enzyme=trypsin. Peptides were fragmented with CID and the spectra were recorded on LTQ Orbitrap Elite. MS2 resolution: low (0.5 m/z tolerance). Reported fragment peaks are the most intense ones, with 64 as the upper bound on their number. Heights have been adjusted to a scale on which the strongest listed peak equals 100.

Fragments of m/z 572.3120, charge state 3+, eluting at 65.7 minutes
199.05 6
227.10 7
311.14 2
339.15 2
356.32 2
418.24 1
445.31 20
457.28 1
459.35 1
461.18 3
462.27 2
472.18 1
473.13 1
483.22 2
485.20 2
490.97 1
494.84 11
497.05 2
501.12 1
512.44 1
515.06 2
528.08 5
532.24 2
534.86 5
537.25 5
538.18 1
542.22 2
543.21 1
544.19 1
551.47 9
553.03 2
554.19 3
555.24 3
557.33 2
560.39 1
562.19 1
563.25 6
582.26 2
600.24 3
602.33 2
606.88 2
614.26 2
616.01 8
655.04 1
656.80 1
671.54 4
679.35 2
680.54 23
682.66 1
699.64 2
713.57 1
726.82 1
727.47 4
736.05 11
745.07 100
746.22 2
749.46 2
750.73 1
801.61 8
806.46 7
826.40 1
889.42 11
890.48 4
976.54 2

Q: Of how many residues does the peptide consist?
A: A total of 14 residues.

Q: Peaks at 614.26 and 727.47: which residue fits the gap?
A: The match is leucine or isoleucine (L/I): gap 113.21, residue mass 113.08.

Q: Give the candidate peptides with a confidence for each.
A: LLEEEIVPLFYHGR
Estimated confidence: 99%

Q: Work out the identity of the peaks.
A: {"199.05": "a2+", "227.10": "b2+", "445.31": "y7++", "494.84": "y8++", "534.86": "y13+++", "551.47": "y9++", "614.26": "b5+", "616.01": "y10++", "671.54": "y11-H2O++", "680.54": "y11++", "727.47": "b6+", "736.05": "y12-H2O++", "745.07": "y12++", "801.61": "y13++", "889.42": "y7+", "890.48": "y7+ 13C"}

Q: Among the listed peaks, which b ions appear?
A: b2, b5 and b6.